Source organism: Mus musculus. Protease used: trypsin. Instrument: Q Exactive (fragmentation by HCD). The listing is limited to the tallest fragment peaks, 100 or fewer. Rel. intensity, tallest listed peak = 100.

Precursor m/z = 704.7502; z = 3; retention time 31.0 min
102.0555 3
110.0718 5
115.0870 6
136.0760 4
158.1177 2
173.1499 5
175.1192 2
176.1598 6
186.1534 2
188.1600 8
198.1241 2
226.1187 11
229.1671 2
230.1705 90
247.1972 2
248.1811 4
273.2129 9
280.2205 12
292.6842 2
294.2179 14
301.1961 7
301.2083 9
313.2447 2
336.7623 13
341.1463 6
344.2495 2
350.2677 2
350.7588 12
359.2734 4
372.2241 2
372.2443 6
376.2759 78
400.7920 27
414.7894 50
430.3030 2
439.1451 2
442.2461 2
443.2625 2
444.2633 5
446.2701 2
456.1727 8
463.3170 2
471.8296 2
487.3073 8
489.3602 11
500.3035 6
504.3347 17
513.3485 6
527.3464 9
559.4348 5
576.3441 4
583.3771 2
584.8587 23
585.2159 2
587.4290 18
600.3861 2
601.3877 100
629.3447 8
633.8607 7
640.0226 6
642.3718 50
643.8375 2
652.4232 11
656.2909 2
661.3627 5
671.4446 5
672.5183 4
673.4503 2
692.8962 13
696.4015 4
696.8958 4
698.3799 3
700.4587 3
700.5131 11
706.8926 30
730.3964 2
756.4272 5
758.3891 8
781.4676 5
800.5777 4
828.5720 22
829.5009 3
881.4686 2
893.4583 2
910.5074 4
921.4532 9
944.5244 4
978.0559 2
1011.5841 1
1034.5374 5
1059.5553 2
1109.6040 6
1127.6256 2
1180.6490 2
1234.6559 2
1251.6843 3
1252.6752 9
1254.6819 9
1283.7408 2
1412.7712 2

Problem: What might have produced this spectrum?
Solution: (tmt)-K(tmt)LQPQDDEVPQK(tmt)
Match confidence: 0.99
Alternatives: -

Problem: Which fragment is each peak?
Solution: {"y3": 601.3877, "whole tag": 230.1705, "y1": 376.2759, "b7++": 642.3718, "b3++": 414.7894, "b8++": 706.8926, "b6++": 584.8587, "b3": 828.5720, "b1": 587.4290, "y2": 504.3347, "b1++": 294.2179, "b2++": 350.7588, "b2": 700.5131, "internal QP": 226.1187, "b5++": 527.3464, "y2-NH3": 487.3073, "internal PQDD": 456.1727, "y3++": 301.1961, "b7-NH3++": 633.8607, "internal PQD": 341.1463, "b9++": 756.4272, "a1": 559.4348, "y6": 944.5244, "a3": 800.5777, "b6-NH3++": 576.3441, "a2": 672.5183, "imm(E)": 102.0555, "y5": 829.5009, "b8-NH3++": 698.3799, "y4": 700.4587, "y3-NH3++": 292.6842, "b4++": 463.3170, "b8": 1412.7712, "y3-H2O": 583.3771, "internal QP-CO": 198.1241, "internal PQDDE": 585.2159, "y7": 1059.5553, "b7": 1283.7408}

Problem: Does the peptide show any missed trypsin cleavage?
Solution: Yes: after K1 (1 in all).